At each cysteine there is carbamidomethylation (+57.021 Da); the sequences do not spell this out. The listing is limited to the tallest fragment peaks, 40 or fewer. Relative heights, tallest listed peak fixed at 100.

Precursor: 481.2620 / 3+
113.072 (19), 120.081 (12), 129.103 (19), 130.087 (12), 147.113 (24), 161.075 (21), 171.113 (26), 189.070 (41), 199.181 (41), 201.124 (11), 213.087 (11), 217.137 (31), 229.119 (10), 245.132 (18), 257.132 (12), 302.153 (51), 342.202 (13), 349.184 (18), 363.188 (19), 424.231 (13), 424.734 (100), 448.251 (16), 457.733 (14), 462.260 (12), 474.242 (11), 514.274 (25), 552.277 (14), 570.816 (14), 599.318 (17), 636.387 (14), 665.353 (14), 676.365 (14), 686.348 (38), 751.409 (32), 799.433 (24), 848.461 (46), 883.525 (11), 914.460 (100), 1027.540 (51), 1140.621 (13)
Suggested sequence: IGMLIDLSHVSEK
Estimated confidence: 0.99
Elemental formula: C63H108N16O20S; Precursor error: -0.3 ppm; Matched intensity: 60%; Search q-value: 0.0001; Protein: Dipeptidase (dpep1, F1QFU9); Protein's organism: Danio rerio
Fragment assignments: 129.103 is y1-H2O | 130.087 is y1-NH3 | 147.113 is y1 | 161.075 is int GM-CO | 171.113 is b2 | 189.070 is int GM | 201.124 is int LS | 217.137 is int ML-CO | 229.119 is int ID | 245.132 is int ML | 302.153 is b3 | 342.202 is int LID | 363.188 is y3 | 457.733 is y8++ | 462.260 is y4 | 514.274 is y9++ | 570.816 is y10++ | 599.318 is y5 | 686.348 is y6 | 799.433 is y7 | 914.460 is y8 | 1027.540 is y9 | 1140.621 is y10

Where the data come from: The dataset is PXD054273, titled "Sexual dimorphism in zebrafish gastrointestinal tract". The sample material stems from Danio rerio. Experimental condition: material: gastrointestinal tract. The protein sample was treated with trypsin for digestion. Tandem mass spectra were obtained on Q Exactive HF by means of HCD fragmentation.